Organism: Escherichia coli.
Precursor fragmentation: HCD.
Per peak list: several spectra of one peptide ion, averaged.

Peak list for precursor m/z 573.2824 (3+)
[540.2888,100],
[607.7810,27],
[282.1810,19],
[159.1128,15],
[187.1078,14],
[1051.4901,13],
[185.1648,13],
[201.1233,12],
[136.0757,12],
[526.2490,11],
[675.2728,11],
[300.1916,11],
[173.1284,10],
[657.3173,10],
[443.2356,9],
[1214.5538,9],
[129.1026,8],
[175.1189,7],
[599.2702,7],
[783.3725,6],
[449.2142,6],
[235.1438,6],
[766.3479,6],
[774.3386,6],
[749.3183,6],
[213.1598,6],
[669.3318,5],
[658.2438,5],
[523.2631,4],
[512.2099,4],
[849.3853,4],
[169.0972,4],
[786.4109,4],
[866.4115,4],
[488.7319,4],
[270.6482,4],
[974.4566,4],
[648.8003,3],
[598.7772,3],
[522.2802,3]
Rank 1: VSLVYGQM[+57.0215]NEPPGNR
Est. probability: 99%
Next best: -
Modifications: carbamidomethylation on M8; Molecular formula: C73H116N22O24S; Share of listed intensity explained: 60%; Protein's organism: Escherichia coli; Order not fixed by the main ion series: V1-S2, V4-M8, P12-N14
Peak annotations:
[540.2888,100] = y5,
[607.7810,27] = ?,
[282.1810,19] = b3-H2O,
[159.1128,15] = a2,
[187.1078,14] = b2,
[1051.4901,13] = ?,
[185.1648,13] = int. LV-CO,
[201.1233,12] = int. SL,
[136.0757,12] = imm. Y,
[526.2490,11] = ?,
[675.2728,11] = ?,
[300.1916,11] = b3,
[173.1284,10] = int. SL-CO,
[657.3173,10] = ?,
[443.2356,9] = y4,
[1214.5538,9] = ?,
[129.1026,8] = ?,
[175.1189,7] = y1,
[599.2702,7] = ?,
[783.3725,6] = y7,
[449.2142,6] = ?,
[235.1438,6] = ?,
[766.3479,6] = ?,
[774.3386,6] = ?,
[749.3183,6] = ?,
[213.1598,6] = int. LV,
[669.3318,5] = y6,
[658.2438,5] = ?,
[523.2631,4] = y5-NH3,
[512.2099,4] = ?,
[849.3853,4] = ?,
[169.0972,4] = b2-H2O,
[786.4109,4] = ?,
[866.4115,4] = ?,
[488.7319,4] = ?,
[270.6482,4] = y5^2,
[974.4566,4] = ?,
[648.8003,3] = ?,
[598.7772,3] = ?,
[522.2802,3] = ?